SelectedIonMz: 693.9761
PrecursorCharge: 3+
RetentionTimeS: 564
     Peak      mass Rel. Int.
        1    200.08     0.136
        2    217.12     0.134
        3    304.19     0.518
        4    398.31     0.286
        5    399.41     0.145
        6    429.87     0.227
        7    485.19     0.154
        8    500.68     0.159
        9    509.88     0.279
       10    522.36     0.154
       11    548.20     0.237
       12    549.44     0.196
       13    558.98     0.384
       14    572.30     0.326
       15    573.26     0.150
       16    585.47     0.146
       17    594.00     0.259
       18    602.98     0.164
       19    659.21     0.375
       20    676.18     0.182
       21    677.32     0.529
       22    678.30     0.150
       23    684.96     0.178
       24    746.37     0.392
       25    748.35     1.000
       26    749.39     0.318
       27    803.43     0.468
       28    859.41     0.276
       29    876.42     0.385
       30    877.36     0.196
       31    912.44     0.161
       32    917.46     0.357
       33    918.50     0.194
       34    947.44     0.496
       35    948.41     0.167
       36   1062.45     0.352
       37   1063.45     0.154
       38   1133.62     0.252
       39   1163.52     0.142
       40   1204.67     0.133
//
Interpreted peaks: 304.19: y_2 +ER; 548.20: y_4 +ED; 677.32: y_5 +E; 748.35: y_6 +A; 876.42: y_7 +Q; 947.44: y_8 +A; 1062.45: y_9 +D; 1163.52: y_10 +T; 398.31: b_3 +RQL; 485.19: b_4 +S; 572.30: b_5 +S; 746.37: b_7 +SS; 803.43: b_8 +G; 917.46: b_9 +N; 509.88: b_10²⁺ +T; 1133.62: b_11 +D; 1204.67: b_12 +A; 602.98: b_12²⁺; 859.41: y_7-NH3; 500.68: b_10-H2O²⁺; 594.00: b_12-H2O²⁺; 573.26: b_5 isotope; 678.30: y_5 isotope; 749.39: y_6 isotope; 877.36: y_7 isotope; 918.50: b_9 isotope; 948.41: y_8 isotope; 1063.45: y_9 isotope
Shortlist:
1. RQLSSSSGNTDAQAEEDER (confidence 0.99)
Chemical formula: C79H130N28O38 | Monoisotopic mass: 2078.9101 Da | Explained intensity: 78% | Backbone bonds with an ion: 13 of 18 | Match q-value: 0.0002 | Source protein: CAP-Gly domain-containing linker protein 1 (Clip1, Q922J3)

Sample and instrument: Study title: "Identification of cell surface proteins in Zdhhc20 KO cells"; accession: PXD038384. Taxonomy: Mus musculus. Sample conditions: material: pancreatic cancer cells; genotype: wild type (parental); extract: cell surface biotinylation enrichment. Proteolysis: trypsin. Instrument: Orbitrap Fusion Lumos; fragmentation: HCD. Fragments were measured at unit resolution, so match them within 0.5 m/z.